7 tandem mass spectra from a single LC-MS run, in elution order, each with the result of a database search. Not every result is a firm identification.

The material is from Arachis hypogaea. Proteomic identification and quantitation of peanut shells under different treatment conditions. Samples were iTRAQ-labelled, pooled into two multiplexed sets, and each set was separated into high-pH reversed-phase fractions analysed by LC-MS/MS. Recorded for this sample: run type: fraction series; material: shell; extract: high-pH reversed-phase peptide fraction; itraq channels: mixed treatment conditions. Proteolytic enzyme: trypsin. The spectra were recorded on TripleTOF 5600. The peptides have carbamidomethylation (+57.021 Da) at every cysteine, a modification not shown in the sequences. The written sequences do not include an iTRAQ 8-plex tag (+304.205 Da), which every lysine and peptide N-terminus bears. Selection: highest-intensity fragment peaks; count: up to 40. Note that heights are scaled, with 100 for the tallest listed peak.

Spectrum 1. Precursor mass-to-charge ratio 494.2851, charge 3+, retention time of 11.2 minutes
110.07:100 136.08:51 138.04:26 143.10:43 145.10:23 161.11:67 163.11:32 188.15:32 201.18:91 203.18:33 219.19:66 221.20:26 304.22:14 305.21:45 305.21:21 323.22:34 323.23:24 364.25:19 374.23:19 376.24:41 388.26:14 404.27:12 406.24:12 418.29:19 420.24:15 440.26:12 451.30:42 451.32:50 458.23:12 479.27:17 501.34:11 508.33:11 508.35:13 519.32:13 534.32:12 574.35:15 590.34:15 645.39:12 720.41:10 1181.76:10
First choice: GPNPLSCK (prob. 0.25); alternatively SSGSRGHGK (prob. 0.20)
More than one sequence is compatible with the scan.
What each peak is (best match): 406.24: y(4)^2, 451.32: y(1)

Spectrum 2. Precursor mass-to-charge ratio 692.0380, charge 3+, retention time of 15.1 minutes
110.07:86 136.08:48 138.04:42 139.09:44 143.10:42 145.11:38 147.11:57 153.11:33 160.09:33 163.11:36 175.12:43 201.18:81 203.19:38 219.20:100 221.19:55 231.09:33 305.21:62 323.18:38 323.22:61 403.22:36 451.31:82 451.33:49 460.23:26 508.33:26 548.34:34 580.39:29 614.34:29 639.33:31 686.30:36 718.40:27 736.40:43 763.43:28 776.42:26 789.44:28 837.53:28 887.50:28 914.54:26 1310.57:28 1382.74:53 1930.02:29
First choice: not identified

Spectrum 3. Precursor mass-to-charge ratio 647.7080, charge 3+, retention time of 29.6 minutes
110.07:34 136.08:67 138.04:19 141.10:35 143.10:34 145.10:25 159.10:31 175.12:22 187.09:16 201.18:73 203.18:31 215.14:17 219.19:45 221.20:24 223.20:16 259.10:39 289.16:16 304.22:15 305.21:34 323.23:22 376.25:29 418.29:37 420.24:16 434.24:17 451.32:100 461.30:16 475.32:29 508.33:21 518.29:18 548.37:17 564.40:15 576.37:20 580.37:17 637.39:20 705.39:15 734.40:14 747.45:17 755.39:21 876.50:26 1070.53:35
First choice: not identified

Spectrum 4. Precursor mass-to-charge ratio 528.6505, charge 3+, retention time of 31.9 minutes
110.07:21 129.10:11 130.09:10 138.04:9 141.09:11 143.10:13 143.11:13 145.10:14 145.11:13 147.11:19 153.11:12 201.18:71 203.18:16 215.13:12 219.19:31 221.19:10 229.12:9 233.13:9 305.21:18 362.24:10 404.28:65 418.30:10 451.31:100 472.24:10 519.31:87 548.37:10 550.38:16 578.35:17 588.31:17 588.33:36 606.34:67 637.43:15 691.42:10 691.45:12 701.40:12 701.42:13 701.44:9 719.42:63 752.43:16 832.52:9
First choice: VDSLLDSVK (prob. 0.99)
What each peak is: 229.12: internal LD, 404.28: b(1), 451.31: y(1), 519.31: b(2), 550.38: y(2), 578.35: a(3), 588.33: b(3)-18, 606.34: b(3), 637.43: y(3), 701.42: b(4)-18, 719.42: b(4), 752.43: y(4), 832.52: b(5)

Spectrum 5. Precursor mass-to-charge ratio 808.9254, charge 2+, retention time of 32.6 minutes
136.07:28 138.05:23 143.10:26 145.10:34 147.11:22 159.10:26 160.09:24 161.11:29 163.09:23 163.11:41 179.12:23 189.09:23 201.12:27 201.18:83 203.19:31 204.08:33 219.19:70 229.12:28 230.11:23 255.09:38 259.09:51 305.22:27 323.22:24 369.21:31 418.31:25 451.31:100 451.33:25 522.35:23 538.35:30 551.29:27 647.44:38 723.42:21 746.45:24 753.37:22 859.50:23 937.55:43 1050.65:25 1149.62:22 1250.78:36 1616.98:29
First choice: unknown

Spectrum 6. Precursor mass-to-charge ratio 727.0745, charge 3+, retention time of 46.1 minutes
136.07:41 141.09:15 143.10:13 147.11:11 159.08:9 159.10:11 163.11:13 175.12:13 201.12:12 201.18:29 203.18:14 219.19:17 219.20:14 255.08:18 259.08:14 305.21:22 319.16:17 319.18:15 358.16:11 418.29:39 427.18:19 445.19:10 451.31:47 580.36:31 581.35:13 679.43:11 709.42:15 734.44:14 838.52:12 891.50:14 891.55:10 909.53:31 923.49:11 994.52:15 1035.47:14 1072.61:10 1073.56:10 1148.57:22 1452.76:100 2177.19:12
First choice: LYQLSYIAEDVEK (prob. 0.95)
What each peak is: 136.07: Y immonium, 451.31: y(1), 580.36: y(2), 679.43: y(3), 709.42: b(3), 909.53: b(5), 923.49: y(5), 994.52: y(6), 1072.61: b(6), 1452.76: y(10)-18

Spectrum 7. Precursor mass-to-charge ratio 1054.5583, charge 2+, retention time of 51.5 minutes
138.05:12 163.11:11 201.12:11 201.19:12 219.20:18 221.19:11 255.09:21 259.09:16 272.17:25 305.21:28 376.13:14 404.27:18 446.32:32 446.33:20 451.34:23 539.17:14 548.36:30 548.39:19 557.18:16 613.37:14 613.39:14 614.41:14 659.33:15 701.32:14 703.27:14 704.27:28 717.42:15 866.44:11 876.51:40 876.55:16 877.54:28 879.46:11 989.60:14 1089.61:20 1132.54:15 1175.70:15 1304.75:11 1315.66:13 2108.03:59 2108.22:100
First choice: no reliable match